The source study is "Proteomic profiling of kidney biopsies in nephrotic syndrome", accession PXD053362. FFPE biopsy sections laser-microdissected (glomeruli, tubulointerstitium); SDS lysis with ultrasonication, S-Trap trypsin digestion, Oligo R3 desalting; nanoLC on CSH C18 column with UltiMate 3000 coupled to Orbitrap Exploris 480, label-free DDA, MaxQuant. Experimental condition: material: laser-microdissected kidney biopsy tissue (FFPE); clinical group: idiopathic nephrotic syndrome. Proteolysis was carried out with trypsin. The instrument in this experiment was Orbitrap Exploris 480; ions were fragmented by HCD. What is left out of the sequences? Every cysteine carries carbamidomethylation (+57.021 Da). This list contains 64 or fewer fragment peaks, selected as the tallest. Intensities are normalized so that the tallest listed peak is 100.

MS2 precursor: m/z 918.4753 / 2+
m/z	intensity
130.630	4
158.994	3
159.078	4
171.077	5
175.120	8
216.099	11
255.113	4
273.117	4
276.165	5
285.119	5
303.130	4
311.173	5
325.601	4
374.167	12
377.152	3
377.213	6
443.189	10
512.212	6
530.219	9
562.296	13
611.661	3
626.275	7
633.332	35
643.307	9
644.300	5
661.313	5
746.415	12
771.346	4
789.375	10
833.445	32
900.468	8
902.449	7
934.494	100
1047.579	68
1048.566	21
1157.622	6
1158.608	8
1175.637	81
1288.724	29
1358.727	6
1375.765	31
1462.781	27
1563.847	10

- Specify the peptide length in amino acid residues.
  It has 18 residues.

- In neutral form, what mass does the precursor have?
  Multiplying (m/z − 1.00728) by 2 gives a neutral mass of 1834.936 Da.

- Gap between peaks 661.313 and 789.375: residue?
  Subtraction gives 128.062, which matches the residue mass of glutamine (Q) (128.059).

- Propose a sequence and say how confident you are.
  {"ASNTSSLQITSIANATTR": "firm"}

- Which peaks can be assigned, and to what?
  934.494 y9
1175.637 y11
1047.579 y10
633.332 y6
833.445 y8
1375.765 y13
1288.724 y12
1462.781 y14
562.296 y5
746.415 y7
374.167 b4
216.099 internal NT
1563.847 y15
789.375 b8
443.189 b5-H2O
530.219 b6-H2O
643.307 b7-H2O
1158.608 y11-NH3
175.120 y1
902.449 b9
377.213 y3
1358.727 y13-NH3
1157.622 y11-H2O
285.119 internal SNT-H2O
661.313 b7
276.165 y2
159.078 b2
273.117 b3
255.113 b3-H2O
303.130 internal SNT

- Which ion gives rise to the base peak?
  m/z 934.494 = y9; the last 9 residues (TSIANATTR), charge 1+.

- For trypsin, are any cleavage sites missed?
  No site was missed.

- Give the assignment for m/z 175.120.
  The ion observed at m/z 175.120 is y1. It represents the last residue (R), charge 1+.

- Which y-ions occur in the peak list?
  y1, y2, y3, y5, y6, y7, y8, y9, y10, y11, y12, y13, y14 and y15.